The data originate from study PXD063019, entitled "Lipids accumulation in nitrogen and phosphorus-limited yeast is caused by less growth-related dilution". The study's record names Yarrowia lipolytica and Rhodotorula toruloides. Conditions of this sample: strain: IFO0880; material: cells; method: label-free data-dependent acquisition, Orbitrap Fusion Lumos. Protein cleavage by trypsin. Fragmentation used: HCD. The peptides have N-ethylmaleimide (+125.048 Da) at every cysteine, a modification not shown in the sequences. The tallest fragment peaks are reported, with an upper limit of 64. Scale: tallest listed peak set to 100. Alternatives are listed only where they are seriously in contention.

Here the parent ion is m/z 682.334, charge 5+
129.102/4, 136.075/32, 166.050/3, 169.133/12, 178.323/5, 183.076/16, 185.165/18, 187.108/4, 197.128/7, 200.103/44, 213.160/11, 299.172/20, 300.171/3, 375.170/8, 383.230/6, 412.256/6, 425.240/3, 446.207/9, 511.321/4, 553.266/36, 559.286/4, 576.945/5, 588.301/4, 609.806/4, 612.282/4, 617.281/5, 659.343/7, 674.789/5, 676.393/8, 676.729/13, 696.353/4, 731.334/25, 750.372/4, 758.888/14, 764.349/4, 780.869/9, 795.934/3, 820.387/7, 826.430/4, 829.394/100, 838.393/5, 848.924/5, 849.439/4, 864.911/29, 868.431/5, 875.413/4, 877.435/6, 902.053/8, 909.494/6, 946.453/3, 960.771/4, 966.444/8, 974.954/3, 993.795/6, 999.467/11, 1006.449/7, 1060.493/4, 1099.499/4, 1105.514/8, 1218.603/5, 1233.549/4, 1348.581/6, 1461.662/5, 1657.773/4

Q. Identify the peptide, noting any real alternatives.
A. AQVIVMNHPGQIGNGYAPVLDCHTAHIACK (0.99)

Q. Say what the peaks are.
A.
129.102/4 y1-H2O, 136.075/32 Imm-Y, 166.050/3 n/a, 169.133/12 int PV-CO, 178.323/5 n/a, 183.076/16 b2-NH3, 185.165/18 int VI-CO, 187.108/4 n/a, 197.128/7 int PV, 200.103/44 b2, 213.160/11 int VI, 299.172/20 b3, 300.171/3 n/a, 375.170/8 y2, 383.230/6 n/a, 412.256/6 b4, 425.240/3 int PVLD, 446.207/9 y3, 511.321/4 b5, 553.266/36 y13³⁺, 559.286/4 y4, 576.945/5 y14³⁺, 588.301/4 b11²⁺, 609.806/4 n/a, 612.282/4 n/a, 617.281/5 y9²⁺, 659.343/7 n/a, 674.789/5 y10²⁺, 676.393/8 n/a, 676.729/13 n/a, 696.353/4 y5, 731.334/25 y11²⁺, 750.372/4 n/a, 758.888/14 b15²⁺, 764.349/4 n/a, 780.869/9 y12²⁺, 795.934/3 n/a, 820.387/7 y13-H2O²⁺, 826.430/4 n/a, 829.394/100 y13²⁺, 838.393/5 n/a, 848.924/5 n/a, 849.439/4 n/a, 864.911/29 y14²⁺, 868.431/5 y7, 875.413/4 n/a, 877.435/6 n/a, 902.053/8 n/a, 909.494/6 n/a, 946.453/3 y15²⁺, 960.771/4 n/a, 966.444/8 y25³⁺, 974.954/3 y16²⁺, 993.795/6 n/a, 999.467/11 y26³⁺, 1006.449/7 n/a, 1060.493/4 y18²⁺, 1099.499/4 n/a, 1105.514/8 n/a, 1218.603/5 n/a, 1233.549/4 y9, 1348.581/6 y10, 1461.662/5 y11, 1657.773/4 y13

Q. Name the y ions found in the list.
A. y2, y3, y4, y5, y7, y9, y10, y11, y12, y13, y14, y15, y16, y18, y25 and y26.

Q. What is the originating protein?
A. Elongation factor 1-alpha (Rt10032_c19g6138, A0A511KP50, Rhodotorula toruloides), residues 340 to 369; the same sequence is also encoded elsewhere (other genes: 5).